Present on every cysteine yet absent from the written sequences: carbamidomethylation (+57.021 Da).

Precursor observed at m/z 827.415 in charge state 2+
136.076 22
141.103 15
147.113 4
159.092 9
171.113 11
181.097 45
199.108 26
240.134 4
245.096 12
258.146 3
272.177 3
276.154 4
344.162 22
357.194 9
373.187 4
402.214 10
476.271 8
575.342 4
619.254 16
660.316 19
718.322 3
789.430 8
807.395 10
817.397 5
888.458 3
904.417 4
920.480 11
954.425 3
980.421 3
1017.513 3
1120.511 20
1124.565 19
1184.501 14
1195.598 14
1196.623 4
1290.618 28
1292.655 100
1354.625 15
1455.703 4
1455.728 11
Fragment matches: y1 147.113, y2 276.154, y4 476.271, y5 575.342, y7 789.430, y8 920.480, y10 1124.565, y11 1195.598, y12 1292.655, y13 1455.728, b2 199.108, b9 980.421, y2-H2O 258.146, b2-H2O 181.097, b3-H2O 344.162, a2 171.113, internal-PAGF 373.187, internal-PAGFMD 619.254, imm(Y) 136.076
Peptide: PTYPAGFMDVVSIEK
Est. probability: 99%
Molecular formula: C76H116N16O23S
Monoisotopic mass: 1652.8120 Da
Matched intensity: 63%
Bonds covered: 11 of 14
Neutral mass: 1652.815 Da

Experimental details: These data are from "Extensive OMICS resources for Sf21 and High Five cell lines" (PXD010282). Species in the dataset: Spodoptera frugiperda and Trichoplusia ni. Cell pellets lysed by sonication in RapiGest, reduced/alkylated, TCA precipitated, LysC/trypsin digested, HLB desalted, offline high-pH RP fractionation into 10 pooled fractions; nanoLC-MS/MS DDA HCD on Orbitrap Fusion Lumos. Experimental condition: strain: High Five; material: cells; extract: tryptic peptides, high pH reversed-phase prefractionated; method: MaxQuant Andromeda peak list, HCD FTMS. The peptides result from digestion with trypsin. Where isotope peaks gave a fragment's charge, it was converted to its singly charged m/z.